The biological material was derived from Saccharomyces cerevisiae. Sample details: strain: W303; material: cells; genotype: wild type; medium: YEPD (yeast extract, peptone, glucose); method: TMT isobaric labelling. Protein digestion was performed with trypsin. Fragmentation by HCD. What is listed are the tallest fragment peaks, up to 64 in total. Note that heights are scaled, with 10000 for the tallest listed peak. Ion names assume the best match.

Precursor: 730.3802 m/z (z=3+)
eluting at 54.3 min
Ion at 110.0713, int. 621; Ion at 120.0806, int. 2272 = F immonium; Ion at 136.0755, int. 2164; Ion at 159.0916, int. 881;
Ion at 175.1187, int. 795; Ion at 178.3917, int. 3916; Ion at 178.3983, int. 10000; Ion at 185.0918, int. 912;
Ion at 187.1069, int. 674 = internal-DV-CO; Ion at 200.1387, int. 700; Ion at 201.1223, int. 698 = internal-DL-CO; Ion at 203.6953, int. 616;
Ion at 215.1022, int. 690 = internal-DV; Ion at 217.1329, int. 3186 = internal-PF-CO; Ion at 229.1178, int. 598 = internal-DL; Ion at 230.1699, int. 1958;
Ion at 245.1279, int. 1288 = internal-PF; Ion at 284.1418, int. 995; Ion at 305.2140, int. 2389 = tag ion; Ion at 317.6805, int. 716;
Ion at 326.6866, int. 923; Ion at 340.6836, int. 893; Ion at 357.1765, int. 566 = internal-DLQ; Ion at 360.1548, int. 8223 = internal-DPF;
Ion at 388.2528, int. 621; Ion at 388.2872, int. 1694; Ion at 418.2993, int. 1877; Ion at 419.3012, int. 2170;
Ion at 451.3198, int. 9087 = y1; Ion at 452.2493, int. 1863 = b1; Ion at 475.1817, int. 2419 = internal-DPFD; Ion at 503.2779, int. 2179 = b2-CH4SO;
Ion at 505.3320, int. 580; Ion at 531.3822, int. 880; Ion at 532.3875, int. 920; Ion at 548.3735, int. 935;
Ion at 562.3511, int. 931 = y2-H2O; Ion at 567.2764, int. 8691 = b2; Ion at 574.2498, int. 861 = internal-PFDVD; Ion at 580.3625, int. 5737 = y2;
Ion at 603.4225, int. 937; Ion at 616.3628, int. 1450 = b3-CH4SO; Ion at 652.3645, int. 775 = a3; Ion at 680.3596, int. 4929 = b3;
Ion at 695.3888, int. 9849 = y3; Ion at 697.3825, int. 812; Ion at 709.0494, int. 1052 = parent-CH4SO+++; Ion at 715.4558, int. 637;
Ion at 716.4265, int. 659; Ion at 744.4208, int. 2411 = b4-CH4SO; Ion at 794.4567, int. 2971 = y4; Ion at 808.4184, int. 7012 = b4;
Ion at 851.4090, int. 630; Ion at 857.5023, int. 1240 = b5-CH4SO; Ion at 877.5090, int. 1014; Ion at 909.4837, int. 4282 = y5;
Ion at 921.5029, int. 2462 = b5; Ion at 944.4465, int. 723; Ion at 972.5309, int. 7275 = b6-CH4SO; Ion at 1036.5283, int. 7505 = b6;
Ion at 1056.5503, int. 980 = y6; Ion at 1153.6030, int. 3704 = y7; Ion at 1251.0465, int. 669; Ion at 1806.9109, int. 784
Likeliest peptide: [TMTpro]-M[Oxidation]DLQLDPFDVDEK[TMTpro] (confidence 99%)
PTMs: a TMTpro tag on the N-terminus, oxidation on M1 and a TMTpro tag on K13
Elemental formula: C84[13C]14H155N17[15N]4O32S
Theoretical neutral mass: 2188.1219 Da
Bond coverage: 12 of 12
Precursor neutral mass: 2188.119 Da
Order taken from the database: none